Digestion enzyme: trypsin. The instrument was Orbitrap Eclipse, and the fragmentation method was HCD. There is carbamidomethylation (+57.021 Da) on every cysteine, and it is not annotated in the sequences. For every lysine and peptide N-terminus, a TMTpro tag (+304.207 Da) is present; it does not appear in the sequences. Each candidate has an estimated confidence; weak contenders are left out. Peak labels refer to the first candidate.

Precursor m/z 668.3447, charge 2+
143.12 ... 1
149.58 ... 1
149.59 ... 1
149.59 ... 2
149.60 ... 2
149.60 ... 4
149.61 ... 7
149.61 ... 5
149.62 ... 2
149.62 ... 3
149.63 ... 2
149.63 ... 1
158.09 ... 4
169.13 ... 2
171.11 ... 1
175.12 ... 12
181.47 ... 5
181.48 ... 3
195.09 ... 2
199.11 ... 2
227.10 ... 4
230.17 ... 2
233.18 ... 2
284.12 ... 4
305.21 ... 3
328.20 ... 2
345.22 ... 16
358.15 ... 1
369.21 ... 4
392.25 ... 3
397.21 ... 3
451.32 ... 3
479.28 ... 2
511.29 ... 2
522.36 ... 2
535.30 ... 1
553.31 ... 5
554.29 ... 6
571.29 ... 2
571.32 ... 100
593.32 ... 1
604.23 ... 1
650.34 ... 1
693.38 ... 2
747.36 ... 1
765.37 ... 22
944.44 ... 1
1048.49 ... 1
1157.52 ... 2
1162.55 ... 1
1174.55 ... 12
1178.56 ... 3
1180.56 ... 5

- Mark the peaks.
  175.12 [y1]; 345.22 [y3]; 571.32 [y5]; 944.44 [y10]; 392.25 [b1]; 479.28 [b2]; 593.32 [b4]; 650.34 [b5]; 765.37 [b6]; 1048.49 [b9]; 158.09 [y1-NH3]; 328.20 [y3-NH3]; 553.31 [y5-H2O]; 554.29 [y5-NH3]; 747.36 [b6-H2O]; 143.12 [internal GL-CO]; 171.11 [internal GL]; 199.11 [internal PE-CO]; 227.10 [internal PE]; 284.12 [internal PEG]; 397.21 [internal PEGL]; 305.21 [cleaved tag]

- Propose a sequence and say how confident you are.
  SSGGGDPEGLR - very high, 99%

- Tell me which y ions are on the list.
  y1, y3, y5 and y10.

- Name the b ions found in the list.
  b1, b2, b4, b5, b6 and b9.

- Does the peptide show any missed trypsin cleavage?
  It has none.

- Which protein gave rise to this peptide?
  Monofunctional C1-tetrahydrofolate synthase, mitochondrial (Mthfd1l, Q3V3R1, Mus musculus), residues 37 to 47.